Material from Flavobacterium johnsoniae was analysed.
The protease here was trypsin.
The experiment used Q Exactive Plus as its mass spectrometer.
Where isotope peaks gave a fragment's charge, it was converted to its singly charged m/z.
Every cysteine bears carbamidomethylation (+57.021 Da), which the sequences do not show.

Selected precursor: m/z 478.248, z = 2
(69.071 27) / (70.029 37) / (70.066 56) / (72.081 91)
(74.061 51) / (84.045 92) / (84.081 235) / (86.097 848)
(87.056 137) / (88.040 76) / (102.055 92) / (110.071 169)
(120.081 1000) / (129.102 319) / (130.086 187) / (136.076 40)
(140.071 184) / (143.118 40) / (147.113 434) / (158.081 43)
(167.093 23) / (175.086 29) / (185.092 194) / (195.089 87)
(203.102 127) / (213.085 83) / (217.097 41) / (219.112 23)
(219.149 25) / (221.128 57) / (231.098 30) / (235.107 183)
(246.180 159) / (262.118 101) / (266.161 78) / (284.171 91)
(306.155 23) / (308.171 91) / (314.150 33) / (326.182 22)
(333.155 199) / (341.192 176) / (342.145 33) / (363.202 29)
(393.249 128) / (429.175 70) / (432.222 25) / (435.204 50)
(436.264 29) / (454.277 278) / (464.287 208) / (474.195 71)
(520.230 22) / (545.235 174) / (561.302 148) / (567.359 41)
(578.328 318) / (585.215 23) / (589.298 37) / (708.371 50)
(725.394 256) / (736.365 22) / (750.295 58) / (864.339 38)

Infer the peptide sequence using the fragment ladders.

Precursor neutral mass is 954.481 Da (m/z 478.248, charge state 2+).

y fragments, read from the C-terminus, starting with one water and one proton (19.018):
y1 147.113: +128.095 = K
y2 246.180: +99.067 = V
y3 393.249: +147.069 = F
y4 464.287: +71.038 = A
y5 578.328: +114.041 = N
y6 725.394: +147.066 = F
Last y ion to whole peptide (MH+): 230.09 = a gap consistent with E + T, or M + V

Reading, N- to C-terminus: [230.09]FNAFVK (unresolved stretches are given as masses).

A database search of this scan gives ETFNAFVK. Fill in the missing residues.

Gap 230.09 -> ET (230.090)
The whole peptide comes to 954.481 Da, against 954.481 measured.

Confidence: almost certain, 99%
Ions assigned:
y1 147.113
y2 246.180
y3 393.249
y4 464.287
y5 578.328
y6 725.394
y6²⁺ 363.202
b2 231.098
y1-H2O 129.102
y1-NH3 130.086
y5-NH3 561.302
y6-NH3 708.371
b2-H2O 213.085
b4-H2O 474.195
b5-H2O 545.235
a1 102.055
a2 203.102
int(AF) 219.112
int(FN) 262.118
int(FNA) 333.155
int(NAFV) 432.222
V immonium 72.081
T immonium 74.061
E-H2O immonium 84.045
K-NH3 immonium 84.081
N immonium 87.056
F immonium 120.081